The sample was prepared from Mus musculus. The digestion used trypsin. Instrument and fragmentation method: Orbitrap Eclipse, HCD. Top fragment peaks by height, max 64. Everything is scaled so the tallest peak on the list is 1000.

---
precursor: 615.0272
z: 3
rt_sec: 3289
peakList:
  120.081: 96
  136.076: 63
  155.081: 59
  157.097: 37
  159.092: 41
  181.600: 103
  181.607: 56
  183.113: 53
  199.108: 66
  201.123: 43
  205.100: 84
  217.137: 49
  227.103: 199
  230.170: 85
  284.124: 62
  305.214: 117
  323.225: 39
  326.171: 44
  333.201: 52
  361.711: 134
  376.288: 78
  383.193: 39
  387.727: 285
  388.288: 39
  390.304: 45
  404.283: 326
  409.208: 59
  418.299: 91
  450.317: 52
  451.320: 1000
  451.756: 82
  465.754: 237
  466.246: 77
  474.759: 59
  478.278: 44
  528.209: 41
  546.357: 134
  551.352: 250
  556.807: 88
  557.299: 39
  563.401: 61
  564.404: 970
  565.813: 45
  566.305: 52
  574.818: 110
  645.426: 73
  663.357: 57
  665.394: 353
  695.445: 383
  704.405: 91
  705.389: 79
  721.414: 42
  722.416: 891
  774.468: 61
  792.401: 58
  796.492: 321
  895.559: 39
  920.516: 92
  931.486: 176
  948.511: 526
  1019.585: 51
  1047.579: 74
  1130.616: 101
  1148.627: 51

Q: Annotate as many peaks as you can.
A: [(451.320, "y(1)"), (564.404, "y(2)"), (695.445, "y(3)"), (796.492, "y(4)"), (895.559, "y(5)"), (404.283, "b(1)"), (551.352, "b(2)"), (665.394, "b(3)"), (722.416, "b(4)"), (948.511, "b(6)"), (1047.579, "b(7)"), (1148.627, "b(8)"), (704.405, "b(4)-H2O"), (705.389, "b(4)-NH3"), (931.486, "b(6)-NH3"), (1130.616, "b(8)-H2O"), (376.288, "a(1)"), (920.516, "a(6)"), (1019.585, "a(7)"), (155.081, "int(GP)"), (183.113, "int(VT-H2O)"), (199.108, "int(PE-CO)"), (201.123, "int(VT)"), (227.103, "int(PE)"), (284.124, "int(GPE)"), (326.171, "int(PEV)"), (383.193, "int(GPEV)"), (120.081, "immonium F"), (305.214, "intact tag")]

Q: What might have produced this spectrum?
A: [TMTpro]-VFNGPEVTMLK[TMTpro]
Estimated confidence: very strong

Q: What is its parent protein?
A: Neutral alpha-glucosidase AB (Ganab, Q8BHN3), residues 548 to 558.

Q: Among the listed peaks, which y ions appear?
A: y1, y2, y3, y4 and y5.

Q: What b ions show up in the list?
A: b1, b2, b3, b4, b6, b7 and b8.